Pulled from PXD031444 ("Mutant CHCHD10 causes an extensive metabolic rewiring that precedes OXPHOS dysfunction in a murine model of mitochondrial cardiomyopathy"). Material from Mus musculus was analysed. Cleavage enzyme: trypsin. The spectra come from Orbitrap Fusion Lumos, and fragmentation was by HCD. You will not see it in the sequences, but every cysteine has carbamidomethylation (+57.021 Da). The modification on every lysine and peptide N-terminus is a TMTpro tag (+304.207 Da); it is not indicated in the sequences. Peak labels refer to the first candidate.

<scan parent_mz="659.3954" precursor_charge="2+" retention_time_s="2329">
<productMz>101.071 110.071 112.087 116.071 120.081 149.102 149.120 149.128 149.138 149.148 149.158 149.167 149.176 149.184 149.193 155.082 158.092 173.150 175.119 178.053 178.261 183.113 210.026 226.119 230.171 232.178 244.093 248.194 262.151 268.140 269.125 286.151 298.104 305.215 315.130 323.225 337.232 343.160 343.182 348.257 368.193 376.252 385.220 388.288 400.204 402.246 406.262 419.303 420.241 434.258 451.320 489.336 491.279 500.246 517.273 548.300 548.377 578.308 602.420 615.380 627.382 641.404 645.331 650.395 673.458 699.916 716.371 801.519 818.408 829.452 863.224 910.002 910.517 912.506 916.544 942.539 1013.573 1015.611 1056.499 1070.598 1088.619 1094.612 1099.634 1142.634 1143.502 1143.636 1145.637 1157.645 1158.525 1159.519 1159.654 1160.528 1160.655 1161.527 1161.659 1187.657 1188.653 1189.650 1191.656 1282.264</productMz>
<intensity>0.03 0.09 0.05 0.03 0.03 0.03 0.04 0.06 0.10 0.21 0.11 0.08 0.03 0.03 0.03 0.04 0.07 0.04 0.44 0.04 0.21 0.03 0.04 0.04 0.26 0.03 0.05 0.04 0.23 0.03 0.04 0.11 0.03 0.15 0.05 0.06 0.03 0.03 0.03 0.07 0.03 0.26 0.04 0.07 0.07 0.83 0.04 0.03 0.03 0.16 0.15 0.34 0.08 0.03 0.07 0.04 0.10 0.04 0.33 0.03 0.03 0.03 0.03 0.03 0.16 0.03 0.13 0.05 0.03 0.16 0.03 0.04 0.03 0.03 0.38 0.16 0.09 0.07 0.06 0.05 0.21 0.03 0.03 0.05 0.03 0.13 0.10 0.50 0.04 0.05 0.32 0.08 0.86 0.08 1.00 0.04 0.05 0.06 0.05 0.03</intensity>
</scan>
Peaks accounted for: 175.119 [y1], 402.246 [y3], 517.273 [y4], 645.331 [y5], 716.371 [y6], 829.452 [y7], 942.539 [y8], 376.252 [b1], 489.336 [b2], 602.420 [b3], 673.458 [b4], 801.519 [b5], 916.544 [b6], 1015.611 [b7], 158.092 [y1-NH3], 286.151 [y2-NH3], 385.220 [y3-NH3], 500.246 [y4-NH3], 348.257 [a1], 650.395 [prec-H2O++], 315.130 [int(AQD)], 343.160 [int(QDV)], 101.071 [Q immonium], 112.087 [R-NH3 immonium], 305.215 [whole tag]
ID: AILAQDVQR, confident
PTMs: only the fixed ones; Molecular formula: C51[13C]7H101N15[15N]2O17; Calculated mass: 1316.7737 Da; Intensity explained: 36%; Protein match: Adhesion G protein-coupled receptor F5 (Adgrf5, G5E8Q8); Position in protein: 906-914; Measured neutral mass: 1316.776 Da; Stretches of unproven order: none